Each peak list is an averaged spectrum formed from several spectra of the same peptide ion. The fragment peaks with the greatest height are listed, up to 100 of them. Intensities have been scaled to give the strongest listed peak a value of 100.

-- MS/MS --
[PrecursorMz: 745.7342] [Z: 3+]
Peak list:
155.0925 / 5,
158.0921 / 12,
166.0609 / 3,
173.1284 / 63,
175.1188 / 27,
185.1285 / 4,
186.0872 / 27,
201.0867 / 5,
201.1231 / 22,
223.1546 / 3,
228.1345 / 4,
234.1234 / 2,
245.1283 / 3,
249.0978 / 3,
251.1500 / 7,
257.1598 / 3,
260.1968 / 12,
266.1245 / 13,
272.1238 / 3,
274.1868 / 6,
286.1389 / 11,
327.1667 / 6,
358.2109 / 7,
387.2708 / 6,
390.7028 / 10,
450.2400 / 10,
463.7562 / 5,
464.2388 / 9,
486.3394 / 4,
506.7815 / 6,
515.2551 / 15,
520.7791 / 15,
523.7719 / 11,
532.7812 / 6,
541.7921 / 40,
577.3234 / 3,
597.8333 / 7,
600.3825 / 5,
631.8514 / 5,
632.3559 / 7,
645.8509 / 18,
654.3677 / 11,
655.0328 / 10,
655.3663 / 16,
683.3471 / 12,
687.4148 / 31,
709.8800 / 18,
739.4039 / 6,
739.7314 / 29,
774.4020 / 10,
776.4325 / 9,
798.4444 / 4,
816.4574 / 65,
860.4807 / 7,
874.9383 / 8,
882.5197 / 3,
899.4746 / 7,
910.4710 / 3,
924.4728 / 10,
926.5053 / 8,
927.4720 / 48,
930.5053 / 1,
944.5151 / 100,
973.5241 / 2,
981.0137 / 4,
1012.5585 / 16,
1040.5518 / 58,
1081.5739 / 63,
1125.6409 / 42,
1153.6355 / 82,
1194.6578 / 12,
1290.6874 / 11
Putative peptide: AAESRPAPFLIHQ(+0.98)ESNVIVR
Assignment confidence: 0.90
Other possibilities: AAESRPAPFLIHQESN(+0.98)VIVR, 0.05
Mods: deamidation on Q13; Elemental formula: C99H159N29O30; Calculated mass: 2234.1808 Da; Species: Escherichia coli; Residues the ladder does not order: A1-E3, S4-R5, P6-A7
Explained peaks for the leading candidate: y1-NH3 = 158.0921 | y1 = 175.1188 | internal-AE = 201.0867 | internal-IH-CO = 223.1546 | internal-PF = 245.1283 | internal-IH = 251.1500 | y2-NH3 = 257.1598 | b3 = 272.1238 | y2 = 274.1868 | internal-PFL = 358.2109 | y3 = 387.2708 | b8++ = 390.7028 | b9++ = 464.2388 | y4 = 486.3394 | b5 = 515.2551 | b10++ = 520.7791 | y9-H2O++ = 532.7812 | b11++ = 577.3234 | y5 = 600.3825 | b12++ = 645.8509 | y17+++ = 655.3663 | b7 = 683.3471 | y6 = 687.4148 | parent-H2O+++ = 739.7314 | y7-H2O = 798.4444 | y7 = 816.4574 | a9 = 899.4746 | b9 = 927.4720 | y16-NH3++ = 930.5053 | y17-H2O++ = 973.5241 | a10 = 1012.5585 | b10 = 1040.5518 | a11 = 1125.6409 | b11 = 1153.6355 | b12 = 1290.6874

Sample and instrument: The sample originates from Escherichia coli. Spectra were acquired by HCD fragmentation.